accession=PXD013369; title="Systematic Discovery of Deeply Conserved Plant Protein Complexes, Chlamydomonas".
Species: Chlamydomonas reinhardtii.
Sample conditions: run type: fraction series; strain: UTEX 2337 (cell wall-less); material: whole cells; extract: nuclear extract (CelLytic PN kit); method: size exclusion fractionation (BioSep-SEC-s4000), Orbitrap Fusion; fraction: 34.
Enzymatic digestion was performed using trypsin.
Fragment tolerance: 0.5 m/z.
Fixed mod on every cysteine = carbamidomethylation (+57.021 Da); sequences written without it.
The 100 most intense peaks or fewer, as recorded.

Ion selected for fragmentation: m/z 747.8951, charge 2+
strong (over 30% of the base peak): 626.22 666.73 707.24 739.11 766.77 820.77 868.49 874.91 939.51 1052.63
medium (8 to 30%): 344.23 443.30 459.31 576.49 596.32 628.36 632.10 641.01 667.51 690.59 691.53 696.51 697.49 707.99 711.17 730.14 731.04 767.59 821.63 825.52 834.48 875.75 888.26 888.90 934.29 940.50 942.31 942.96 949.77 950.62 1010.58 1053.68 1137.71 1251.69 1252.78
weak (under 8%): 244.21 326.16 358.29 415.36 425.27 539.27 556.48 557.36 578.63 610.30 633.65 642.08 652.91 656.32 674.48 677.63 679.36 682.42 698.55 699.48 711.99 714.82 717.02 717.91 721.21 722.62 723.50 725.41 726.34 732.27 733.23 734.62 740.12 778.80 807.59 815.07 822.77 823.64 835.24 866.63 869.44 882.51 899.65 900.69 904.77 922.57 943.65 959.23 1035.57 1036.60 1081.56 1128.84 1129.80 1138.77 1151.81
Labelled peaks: precursor-H2O++ = 739.11, y(8) = 939.51, y(9) = 1052.63, y(6) = 697.49, y(11)++ = 641.01, b(11) = 1251.69, y(8) 13C = 940.50, y(5) = 596.32, y(7) = 825.52, y(9) 13C = 1053.68, y(10)++ = 576.49, b(11) 13C = 1252.78, y(4) = 459.31, y(12)++ = 691.53, b(10) = 1137.71, b(4) = 443.30, b(3) = 344.23, b(9) = 1036.60, y(2) = 244.21, y(10) = 1151.81, b(3)-H2O = 326.16, y(6) 13C = 698.55, b(8) = 899.65, y(6)-H2O = 679.36, y(8)-NH3 = 922.57, a(4) = 415.36, y(3) = 358.29, b(5) = 556.48, b(10) 13C = 1138.77, b(8)-NH3 = 882.51, y(9)-NH3 = 1035.57, b(4)-H2O = 425.27, y(7)-H2O = 807.59
Plausible peptides:
1. LTEVINQTHTNPK, near certain
Formula: C64H107N19O22 | Calculated mass: 1493.7838 Da | Error: -5.5 ppm | Cleavages seen: 11 of 12 | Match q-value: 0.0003 | Species: Chlamydomonas reinhardtii | Precursor neutral mass: 1493.776 Da